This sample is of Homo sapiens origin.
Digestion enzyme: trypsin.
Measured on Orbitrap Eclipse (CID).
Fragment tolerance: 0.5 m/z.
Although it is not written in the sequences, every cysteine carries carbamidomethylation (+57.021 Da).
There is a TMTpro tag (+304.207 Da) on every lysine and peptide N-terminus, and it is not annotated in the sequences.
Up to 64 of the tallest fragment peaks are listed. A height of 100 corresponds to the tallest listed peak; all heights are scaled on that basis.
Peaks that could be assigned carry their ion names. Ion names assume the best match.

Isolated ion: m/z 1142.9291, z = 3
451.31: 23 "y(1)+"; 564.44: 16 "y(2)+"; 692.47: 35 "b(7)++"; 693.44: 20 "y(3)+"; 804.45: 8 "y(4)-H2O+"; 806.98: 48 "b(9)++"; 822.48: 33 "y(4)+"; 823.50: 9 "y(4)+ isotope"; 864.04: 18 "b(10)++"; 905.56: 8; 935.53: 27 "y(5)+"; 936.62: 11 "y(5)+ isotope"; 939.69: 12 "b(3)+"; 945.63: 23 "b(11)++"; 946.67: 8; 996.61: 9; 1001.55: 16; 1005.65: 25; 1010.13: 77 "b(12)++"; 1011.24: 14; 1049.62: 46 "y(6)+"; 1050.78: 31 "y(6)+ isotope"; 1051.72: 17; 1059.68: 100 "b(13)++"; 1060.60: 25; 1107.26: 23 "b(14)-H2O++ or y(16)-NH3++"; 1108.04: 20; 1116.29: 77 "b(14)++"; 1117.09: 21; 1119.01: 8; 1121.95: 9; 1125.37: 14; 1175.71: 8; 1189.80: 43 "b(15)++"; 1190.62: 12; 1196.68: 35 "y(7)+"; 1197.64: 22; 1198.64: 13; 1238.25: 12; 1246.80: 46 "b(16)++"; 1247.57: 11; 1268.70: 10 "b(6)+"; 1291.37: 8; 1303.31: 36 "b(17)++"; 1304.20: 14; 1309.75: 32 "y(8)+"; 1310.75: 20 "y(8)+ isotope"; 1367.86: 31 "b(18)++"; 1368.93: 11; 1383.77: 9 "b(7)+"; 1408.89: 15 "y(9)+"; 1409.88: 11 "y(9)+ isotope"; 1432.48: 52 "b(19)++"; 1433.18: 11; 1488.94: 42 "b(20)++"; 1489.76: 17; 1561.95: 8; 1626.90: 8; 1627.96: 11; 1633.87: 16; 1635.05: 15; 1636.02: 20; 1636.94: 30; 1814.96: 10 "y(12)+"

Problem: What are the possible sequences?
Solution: SKDEEADNDNYEVLFNLEELK (prob. 0.99)

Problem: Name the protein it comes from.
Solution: Prolyl endopeptidase-like (PREPL, Q4J6C6), residues 132 to 152.

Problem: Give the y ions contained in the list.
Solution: y1, y2, y3, y4, y5, y6, y7, y8, y9 and y12.

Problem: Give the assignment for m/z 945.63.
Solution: At m/z 945.63 the ion is b(11)++, which denotes the first 11 residues (SKDEEADNDNY), charge 2+.